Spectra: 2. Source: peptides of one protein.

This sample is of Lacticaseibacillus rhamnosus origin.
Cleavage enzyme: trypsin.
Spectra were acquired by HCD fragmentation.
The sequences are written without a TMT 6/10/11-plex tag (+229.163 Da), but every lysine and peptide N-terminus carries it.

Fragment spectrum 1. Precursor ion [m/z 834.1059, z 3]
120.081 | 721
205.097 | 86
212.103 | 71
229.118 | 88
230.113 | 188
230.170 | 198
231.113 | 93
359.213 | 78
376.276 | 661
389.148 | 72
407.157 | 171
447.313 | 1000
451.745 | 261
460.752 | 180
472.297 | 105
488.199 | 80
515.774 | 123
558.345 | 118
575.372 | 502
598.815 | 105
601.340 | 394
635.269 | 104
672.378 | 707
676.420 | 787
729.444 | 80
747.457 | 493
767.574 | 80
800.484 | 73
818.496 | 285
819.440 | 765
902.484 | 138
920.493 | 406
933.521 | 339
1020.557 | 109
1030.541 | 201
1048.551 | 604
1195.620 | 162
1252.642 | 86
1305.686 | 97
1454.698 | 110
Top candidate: ELEAFTQFGSDLDAATQAK [99%]
Fragment matches: 120.081 (immonium F), 205.097 (internal FG), 212.103 (internal TQ-18), 229.118 (internal DL), 230.113 (internal TQ), 230.170 (intact tag), 359.213 (b1), 376.276 (y1), 407.157 (internal FGSD), 447.313 (y2), 472.297 (b2), 558.345 (y3-17), 575.372 (y3), 601.340 (b3), 672.378 (b4), 676.420 (y4), 729.444 (y5-18), 747.457 (y5), 800.484 (y6-18), 818.496 (y6), 819.440 (b5), 902.484 (b6-18), 920.493 (b6), 933.521 (y7), 1020.557 (a7), 1030.541 (b7-18), 1048.551 (b7), 1195.620 (b8), 1252.642 (b9), 1305.686 (y11), 1454.698 (b11)

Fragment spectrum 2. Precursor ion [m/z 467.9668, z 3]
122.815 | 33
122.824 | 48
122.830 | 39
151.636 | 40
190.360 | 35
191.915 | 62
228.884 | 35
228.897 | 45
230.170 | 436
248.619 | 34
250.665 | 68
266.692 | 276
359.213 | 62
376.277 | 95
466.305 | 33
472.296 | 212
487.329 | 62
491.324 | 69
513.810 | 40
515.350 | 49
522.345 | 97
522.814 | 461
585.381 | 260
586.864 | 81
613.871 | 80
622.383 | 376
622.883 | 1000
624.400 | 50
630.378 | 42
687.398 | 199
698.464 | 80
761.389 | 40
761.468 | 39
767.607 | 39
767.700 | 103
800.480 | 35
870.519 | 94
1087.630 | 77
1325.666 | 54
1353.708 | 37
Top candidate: ELIIGDRK [99%]
Fragment matches: 230.170 (intact tag), 266.692 (y2^2), 359.213 (b1), 376.277 (y1), 472.296 (b2), 513.810 (b7^2), 515.350 (y2-17), 522.345 (y7^2), 585.381 (b3), 630.378 (y3-17), 687.398 (y4-17), 698.464 (b4), 800.480 (y5-17), 870.519 (b6)

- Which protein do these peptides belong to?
  ATP synthase subunit alpha (atpA, A0AAP8J1P8).

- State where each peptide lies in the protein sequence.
  ELIIGDRK (165-172), ELEAFTQFGSDLDAATQAK (391-409).

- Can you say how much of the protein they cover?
  covered=27; length=509 residues; coverage=5%